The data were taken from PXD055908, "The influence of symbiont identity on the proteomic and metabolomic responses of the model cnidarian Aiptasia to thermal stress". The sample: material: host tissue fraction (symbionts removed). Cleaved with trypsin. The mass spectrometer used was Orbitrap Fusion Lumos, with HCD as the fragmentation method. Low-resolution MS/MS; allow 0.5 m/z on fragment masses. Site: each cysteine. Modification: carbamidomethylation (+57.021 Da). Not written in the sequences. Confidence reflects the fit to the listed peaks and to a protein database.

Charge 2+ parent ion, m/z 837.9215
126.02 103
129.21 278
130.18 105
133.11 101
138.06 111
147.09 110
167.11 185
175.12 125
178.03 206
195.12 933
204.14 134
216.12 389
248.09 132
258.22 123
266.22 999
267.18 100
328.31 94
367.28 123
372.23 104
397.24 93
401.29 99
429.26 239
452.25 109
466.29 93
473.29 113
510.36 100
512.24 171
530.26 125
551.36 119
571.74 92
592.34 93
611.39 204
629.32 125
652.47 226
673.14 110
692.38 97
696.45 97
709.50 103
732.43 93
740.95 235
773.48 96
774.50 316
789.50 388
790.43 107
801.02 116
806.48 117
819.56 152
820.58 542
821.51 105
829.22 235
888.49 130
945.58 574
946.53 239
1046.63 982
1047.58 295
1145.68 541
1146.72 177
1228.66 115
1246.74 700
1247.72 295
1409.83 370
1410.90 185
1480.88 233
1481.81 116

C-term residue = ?
That is arginine (R).

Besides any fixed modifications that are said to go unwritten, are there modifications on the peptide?
No modifications to list.

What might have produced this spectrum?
{"GHAYTVTGVHTVNYR": "99%"}

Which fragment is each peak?
266.22 b3 | 1046.63 y9 | 195.12 b2 | 1246.74 y11 | 945.58 y8 | 1145.68 y10 | 789.50 y6 | 1409.83 y12 | 1247.72 y11 M+1 | 1047.58 y9 M+1 | 429.26 b4 | 946.53 y8 M+1 | 740.95 y13^2 | 829.22 precursor-18^2 | 1480.88 y13 | 652.47 y5 | 611.39 b6-18 | 1410.90 y12 M+1 | 167.11 a2 | 1146.72 y10 M+1 | 512.24 b5-18 | 888.49 y7 | 530.26 b5 | 175.12 y1 | 629.32 b6 | 551.36 y4 | 1481.81 y13 M+1 | 473.29 y8^2 | 452.25 y3 | 790.43 y6 M+1 | 401.29 a4

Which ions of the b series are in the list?
b2, b3, b4, b5 and b6.

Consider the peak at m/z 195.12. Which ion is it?
The signal at m/z 195.12 corresponds to b2, namely the first 2 residues (GH), charge 1+.

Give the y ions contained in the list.
y1, y3, y4, y5, y6, y7, y8, y9, y10, y11, y12 and y13.

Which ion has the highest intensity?
That's b3 at m/z 266.22, in other words the first 3 residues (GHA), charge 1+.